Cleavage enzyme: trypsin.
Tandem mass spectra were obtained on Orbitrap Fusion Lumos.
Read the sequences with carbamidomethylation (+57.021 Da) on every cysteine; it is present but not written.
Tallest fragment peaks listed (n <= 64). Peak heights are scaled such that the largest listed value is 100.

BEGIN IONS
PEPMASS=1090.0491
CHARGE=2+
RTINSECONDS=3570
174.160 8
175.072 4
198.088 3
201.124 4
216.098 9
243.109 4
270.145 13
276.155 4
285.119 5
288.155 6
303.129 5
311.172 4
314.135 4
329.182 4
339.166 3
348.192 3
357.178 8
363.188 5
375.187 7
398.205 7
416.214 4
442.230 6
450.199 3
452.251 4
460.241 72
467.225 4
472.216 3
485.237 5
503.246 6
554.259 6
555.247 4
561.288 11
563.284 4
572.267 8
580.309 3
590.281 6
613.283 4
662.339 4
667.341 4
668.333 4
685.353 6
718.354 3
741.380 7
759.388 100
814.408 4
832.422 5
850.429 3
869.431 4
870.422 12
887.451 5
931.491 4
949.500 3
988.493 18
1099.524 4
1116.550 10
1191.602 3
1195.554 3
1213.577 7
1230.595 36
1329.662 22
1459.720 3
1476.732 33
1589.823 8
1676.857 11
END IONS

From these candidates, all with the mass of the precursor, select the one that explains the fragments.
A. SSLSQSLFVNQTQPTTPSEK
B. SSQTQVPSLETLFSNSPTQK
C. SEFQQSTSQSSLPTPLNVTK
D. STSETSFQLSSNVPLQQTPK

A, i.e. SSLSQSLFVNQTQPTTPSEK. Matching b and y ions: 22 for A, 2 for B, 0 for C and 0 for D.

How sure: 99%
Annotated peaks:
276.155 y2
363.188 y3
460.241 y4
561.288 y5
662.339 y6
759.388 y7
887.451 y8
988.493 y9
1116.550 y10
1230.595 y11
1329.662 y12
1476.732 y13
1589.823 y14
1676.857 y15
175.072 b2
288.155 b3
375.187 b4
503.246 b5
590.281 b6
850.429 b8
949.500 b9
1191.602 b11
442.230 y4-H2O
741.380 y7-H2O
869.431 y8-H2O
870.422 y8-NH3
1099.524 y10-NH3
1213.577 y11-NH3
1459.720 y13-NH3
270.145 b3-H2O
357.178 b4-H2O
485.237 b5-H2O
572.267 b6-H2O
685.353 b7-H2O
832.422 b8-H2O
931.491 b9-H2O
198.088 internal SQ-H2O
201.124 internal SL
216.098 internal SQ
243.109 internal NQ
285.119 internal SQS-H2O
303.129 internal SQS
311.172 internal LSQ-H2O
314.135 internal PSE
329.182 internal LSQ
348.192 internal SLF
416.214 internal SLSQ
472.216 internal NQTQ
613.283 internal PTTPSE